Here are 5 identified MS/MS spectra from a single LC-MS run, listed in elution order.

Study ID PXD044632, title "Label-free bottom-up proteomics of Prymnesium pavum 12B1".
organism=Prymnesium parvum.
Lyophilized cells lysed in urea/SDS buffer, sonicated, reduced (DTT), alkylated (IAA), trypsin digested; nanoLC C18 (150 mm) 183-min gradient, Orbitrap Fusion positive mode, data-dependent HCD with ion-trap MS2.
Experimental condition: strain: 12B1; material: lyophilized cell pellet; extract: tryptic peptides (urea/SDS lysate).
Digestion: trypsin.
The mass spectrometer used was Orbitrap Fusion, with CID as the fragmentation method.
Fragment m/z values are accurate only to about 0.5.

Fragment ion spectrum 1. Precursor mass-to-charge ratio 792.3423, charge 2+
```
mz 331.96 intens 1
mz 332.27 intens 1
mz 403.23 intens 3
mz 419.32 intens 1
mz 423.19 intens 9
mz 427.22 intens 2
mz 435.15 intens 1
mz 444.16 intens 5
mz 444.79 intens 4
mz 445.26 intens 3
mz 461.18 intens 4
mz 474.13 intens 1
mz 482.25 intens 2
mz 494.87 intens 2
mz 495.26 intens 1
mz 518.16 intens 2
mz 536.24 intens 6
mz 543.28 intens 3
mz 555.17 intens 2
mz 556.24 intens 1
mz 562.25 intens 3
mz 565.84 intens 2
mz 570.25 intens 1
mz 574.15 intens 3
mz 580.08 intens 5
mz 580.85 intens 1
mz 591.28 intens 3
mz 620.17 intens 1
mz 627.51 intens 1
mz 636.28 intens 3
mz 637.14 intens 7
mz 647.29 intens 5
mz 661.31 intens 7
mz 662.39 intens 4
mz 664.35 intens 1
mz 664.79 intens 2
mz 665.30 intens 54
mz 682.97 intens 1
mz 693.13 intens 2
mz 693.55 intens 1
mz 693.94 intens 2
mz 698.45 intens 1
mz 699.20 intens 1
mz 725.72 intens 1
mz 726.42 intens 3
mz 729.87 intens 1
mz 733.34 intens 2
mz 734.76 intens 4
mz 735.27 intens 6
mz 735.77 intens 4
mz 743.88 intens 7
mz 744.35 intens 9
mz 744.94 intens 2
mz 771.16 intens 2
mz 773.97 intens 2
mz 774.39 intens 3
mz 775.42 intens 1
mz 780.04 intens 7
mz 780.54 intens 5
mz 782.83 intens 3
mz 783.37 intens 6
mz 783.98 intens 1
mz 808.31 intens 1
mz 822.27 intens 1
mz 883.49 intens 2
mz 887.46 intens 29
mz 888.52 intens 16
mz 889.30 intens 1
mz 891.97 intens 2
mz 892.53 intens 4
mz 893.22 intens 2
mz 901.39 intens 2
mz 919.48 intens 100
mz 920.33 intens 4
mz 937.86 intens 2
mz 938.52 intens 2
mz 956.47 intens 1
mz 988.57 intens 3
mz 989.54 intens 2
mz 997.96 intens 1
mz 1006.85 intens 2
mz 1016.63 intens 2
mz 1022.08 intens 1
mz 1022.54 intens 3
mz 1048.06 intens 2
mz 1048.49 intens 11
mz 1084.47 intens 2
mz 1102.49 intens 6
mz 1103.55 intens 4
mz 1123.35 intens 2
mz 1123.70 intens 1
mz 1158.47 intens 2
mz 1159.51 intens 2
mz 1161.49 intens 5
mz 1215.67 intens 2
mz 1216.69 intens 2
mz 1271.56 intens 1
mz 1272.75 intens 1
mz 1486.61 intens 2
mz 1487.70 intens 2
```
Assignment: NC[+57.0215]SREERNDFEK (prob. 0.90)
Mods: carbamidomethylation on C2 | Calculated monoisotopic mass: 1582.6794 Da | Order taken from the database: N1-E5, E6-D9, F10-K12
Interpreted peaks: 423.19 -> y3; 647.29 -> b5; 1161.49 -> b9; 919.48 -> y7-H2O; 1048.49 -> y8-H2O; 783.37 -> precursor-H2O^2+; 920.33 -> y7-H2O 13C

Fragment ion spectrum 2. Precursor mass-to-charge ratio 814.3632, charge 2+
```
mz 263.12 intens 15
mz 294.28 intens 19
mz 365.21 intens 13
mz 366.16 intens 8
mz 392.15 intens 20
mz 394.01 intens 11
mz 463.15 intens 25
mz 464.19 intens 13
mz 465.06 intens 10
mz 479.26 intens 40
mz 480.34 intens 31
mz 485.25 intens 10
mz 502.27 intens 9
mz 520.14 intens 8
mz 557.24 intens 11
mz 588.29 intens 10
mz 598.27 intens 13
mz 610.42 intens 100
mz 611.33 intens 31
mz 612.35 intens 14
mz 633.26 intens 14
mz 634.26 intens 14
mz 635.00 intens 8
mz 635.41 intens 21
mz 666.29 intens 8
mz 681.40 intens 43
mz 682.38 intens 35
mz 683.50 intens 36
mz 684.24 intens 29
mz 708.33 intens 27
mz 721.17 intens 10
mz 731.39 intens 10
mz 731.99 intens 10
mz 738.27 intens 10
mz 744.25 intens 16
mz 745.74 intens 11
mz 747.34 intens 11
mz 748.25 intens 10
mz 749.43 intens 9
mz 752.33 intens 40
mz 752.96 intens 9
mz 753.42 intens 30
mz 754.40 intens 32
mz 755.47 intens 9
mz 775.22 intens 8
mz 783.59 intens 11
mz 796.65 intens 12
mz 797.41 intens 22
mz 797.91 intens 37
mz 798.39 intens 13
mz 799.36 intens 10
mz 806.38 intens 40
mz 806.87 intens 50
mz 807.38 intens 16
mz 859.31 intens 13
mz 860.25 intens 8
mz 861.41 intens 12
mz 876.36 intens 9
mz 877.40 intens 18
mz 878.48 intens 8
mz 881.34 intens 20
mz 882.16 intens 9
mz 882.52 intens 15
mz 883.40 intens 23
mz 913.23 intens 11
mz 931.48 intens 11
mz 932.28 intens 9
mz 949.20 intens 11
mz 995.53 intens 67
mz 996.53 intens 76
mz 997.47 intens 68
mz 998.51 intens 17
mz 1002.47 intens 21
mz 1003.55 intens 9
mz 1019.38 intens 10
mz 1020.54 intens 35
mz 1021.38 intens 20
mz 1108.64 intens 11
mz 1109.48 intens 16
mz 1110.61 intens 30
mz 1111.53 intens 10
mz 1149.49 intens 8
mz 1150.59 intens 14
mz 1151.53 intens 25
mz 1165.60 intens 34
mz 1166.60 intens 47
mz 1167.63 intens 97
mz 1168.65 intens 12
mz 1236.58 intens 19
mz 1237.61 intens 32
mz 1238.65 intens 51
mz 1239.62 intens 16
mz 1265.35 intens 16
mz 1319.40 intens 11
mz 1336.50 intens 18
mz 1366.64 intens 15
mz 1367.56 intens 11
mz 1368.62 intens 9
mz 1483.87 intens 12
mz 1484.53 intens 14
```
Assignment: MMEAGLNEAAMNAFK (prob. 0.99)
Mods: none | Calculated monoisotopic mass: 1626.7204 Da | Order taken from the database: F14-K15
Interpreted peaks: 294.28 -> y2; 365.21 -> y3; 479.26 -> y4; 610.42 -> y5; 681.40 -> y6; 752.33 -> y7; 881.34 -> y8; 995.53 -> y9; 1108.64 -> y10; 1165.60 -> y11; 1236.58 -> y12; 683.50 -> y13^2+; 263.12 -> b2; 392.15 -> b3; 463.15 -> b4; 520.14 -> b5; 633.26 -> b6; 747.34 -> b7; 876.36 -> b8; 1149.49 -> b11; 502.27 -> b5-H2O; 611.33 -> y5 13C; 882.16 -> y8 13C

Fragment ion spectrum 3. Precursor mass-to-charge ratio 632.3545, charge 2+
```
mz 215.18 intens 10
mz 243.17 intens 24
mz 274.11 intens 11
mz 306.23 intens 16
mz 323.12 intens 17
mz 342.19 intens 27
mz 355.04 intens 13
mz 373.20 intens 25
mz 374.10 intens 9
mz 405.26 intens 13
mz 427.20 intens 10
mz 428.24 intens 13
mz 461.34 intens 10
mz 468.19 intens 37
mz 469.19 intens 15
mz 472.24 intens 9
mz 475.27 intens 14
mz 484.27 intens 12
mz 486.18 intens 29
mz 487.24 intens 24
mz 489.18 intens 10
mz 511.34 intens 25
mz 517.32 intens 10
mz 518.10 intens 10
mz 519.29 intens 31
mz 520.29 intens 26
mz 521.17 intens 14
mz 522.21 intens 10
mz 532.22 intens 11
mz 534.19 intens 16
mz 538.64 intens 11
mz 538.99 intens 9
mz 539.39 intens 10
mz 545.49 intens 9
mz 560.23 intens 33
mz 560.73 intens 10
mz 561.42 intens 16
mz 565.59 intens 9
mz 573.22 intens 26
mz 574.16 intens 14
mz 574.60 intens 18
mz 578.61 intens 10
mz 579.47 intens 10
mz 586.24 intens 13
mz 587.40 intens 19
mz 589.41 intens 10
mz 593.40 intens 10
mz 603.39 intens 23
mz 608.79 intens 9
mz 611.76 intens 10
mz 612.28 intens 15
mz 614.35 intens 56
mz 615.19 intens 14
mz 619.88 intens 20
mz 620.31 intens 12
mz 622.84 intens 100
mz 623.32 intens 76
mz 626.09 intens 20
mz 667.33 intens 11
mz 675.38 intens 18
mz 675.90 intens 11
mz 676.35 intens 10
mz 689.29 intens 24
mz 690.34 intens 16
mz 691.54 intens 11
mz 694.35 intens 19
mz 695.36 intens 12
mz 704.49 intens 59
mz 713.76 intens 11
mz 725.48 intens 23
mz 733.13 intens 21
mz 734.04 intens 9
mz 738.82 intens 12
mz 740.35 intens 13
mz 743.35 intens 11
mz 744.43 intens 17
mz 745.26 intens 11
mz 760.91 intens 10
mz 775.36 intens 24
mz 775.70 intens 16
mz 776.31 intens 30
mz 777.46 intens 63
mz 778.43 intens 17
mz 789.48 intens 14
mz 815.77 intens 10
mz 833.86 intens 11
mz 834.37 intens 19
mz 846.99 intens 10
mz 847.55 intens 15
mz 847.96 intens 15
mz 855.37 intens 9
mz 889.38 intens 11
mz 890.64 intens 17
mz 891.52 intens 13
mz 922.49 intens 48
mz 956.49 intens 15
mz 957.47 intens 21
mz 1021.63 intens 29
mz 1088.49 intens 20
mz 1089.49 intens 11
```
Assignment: LEVFAAPYVVR (prob. 0.99)
Mods: none | Calculated monoisotopic mass: 1262.7023 Da | Order taken from the database: L1-E2, A6-Y8, V10-R11
Interpreted peaks: 274.11 -> y2; 373.20 -> y3; 704.49 -> y6; 775.36 -> y7; 922.49 -> y8; 1021.63 -> y9; 243.17 -> b2; 342.19 -> b3; 489.18 -> b4; 560.23 -> b5; 519.29 -> y4-NH3; 215.18 -> a2; 461.34 -> a4; 623.32 -> precursor-H2O^2+

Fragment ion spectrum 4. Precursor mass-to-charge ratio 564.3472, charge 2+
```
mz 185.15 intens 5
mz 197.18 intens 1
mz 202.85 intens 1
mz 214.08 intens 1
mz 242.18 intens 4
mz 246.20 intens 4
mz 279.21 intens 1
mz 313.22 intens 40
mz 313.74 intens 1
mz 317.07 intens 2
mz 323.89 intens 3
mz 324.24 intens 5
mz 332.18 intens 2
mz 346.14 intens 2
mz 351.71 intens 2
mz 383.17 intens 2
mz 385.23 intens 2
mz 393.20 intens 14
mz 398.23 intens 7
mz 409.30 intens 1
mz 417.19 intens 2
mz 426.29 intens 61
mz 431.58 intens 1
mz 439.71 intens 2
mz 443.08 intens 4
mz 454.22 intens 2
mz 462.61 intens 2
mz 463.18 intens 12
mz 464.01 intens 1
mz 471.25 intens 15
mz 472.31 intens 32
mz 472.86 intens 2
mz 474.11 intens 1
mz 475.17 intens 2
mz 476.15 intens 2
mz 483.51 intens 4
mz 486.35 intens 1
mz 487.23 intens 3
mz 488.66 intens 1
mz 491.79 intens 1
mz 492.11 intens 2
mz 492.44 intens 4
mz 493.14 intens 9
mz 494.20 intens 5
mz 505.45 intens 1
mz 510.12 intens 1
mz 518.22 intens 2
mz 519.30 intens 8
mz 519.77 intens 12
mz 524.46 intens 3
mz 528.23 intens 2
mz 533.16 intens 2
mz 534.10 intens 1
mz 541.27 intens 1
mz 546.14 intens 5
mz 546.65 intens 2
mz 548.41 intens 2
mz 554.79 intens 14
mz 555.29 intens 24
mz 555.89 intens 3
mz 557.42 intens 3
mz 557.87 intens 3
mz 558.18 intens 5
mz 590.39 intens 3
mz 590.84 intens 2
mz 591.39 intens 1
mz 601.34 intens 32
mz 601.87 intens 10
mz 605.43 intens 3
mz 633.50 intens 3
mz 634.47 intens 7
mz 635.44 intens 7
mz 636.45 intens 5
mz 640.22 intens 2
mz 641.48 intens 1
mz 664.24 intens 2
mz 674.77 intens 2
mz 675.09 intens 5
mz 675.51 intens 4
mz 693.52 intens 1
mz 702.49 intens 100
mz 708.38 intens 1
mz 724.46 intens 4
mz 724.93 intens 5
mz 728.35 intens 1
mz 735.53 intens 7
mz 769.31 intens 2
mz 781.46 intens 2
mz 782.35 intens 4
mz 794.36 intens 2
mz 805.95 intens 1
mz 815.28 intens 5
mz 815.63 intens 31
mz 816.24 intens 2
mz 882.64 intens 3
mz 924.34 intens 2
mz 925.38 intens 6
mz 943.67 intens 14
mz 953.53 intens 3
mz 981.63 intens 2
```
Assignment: ALQLPIVFAR (prob. 0.99)
Mods: none | Calculated monoisotopic mass: 1126.6863 Da | Order taken from the database: A1-L2
Interpreted peaks: 246.20 -> y2; 393.20 -> y3; 492.44 -> y4; 605.43 -> y5; 702.49 -> y6; 815.63 -> y7; 943.67 -> y8; 472.31 -> y8^2+; 185.15 -> b2; 313.22 -> b3; 426.29 -> b4; 636.45 -> b6; 735.53 -> b7; 882.64 -> b8; 953.53 -> b9; 398.23 -> a4; 555.29 -> precursor-H2O^2+

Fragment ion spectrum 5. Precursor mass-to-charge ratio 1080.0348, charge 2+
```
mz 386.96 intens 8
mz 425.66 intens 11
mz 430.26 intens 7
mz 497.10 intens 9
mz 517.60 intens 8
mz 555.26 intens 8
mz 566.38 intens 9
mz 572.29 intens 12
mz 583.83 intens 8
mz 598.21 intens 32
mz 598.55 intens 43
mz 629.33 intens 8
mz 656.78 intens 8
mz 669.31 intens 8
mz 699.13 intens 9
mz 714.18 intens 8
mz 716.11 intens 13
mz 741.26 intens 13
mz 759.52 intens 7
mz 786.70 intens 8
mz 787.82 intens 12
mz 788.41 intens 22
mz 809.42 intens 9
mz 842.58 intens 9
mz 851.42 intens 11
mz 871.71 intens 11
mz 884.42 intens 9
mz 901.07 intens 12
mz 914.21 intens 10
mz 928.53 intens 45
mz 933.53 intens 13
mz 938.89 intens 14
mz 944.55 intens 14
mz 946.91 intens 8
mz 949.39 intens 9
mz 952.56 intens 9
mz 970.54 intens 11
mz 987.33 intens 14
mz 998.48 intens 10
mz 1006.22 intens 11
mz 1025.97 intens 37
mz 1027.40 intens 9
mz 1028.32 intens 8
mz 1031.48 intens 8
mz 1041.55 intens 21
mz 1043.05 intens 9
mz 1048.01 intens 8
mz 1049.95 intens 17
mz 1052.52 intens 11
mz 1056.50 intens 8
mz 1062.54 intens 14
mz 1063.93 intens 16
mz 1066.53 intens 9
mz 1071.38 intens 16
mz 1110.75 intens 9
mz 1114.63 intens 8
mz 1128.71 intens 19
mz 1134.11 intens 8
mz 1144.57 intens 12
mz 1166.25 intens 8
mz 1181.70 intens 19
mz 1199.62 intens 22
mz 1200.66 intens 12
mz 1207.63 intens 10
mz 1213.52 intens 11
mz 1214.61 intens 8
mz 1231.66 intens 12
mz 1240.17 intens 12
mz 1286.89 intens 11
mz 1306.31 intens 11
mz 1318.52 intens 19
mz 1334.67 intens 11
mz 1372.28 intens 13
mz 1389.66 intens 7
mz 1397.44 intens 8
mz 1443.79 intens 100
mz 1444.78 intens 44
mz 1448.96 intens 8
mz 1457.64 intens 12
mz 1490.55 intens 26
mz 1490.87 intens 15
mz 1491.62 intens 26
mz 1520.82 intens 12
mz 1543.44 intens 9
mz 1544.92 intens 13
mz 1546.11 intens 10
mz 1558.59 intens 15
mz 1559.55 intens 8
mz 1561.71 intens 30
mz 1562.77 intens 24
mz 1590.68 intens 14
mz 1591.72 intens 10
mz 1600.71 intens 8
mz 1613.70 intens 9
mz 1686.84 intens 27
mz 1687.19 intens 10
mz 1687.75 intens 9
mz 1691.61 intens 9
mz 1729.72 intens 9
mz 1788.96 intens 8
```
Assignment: ASNSLGADPFASLGMAAPAPVSK (prob. 0.99)
Mods: none | Calculated monoisotopic mass: 2158.0729 Da | Order taken from the database: A1-L5, G6-A7, P9-F10, G14-A16, P18-A19, P20-K23
Interpreted peaks: 430.26 -> y4; 598.55 -> y6; 669.31 -> y7; 928.53 -> y10; 1041.55 -> y11; 1128.71 -> y12; 1199.62 -> y13; 1443.79 -> y15; 1558.59 -> y16; 1686.84 -> y18; 716.11 -> b8; 1031.48 -> b11; 1231.66 -> b13; 1490.55 -> b16; 1561.71 -> b17; 1729.72 -> b19; 1213.52 -> b13-H2O; 1200.66 -> y13 13C; 1444.78 -> y15 13C; 1559.55 -> y16 13C; 1562.77 -> b17 13C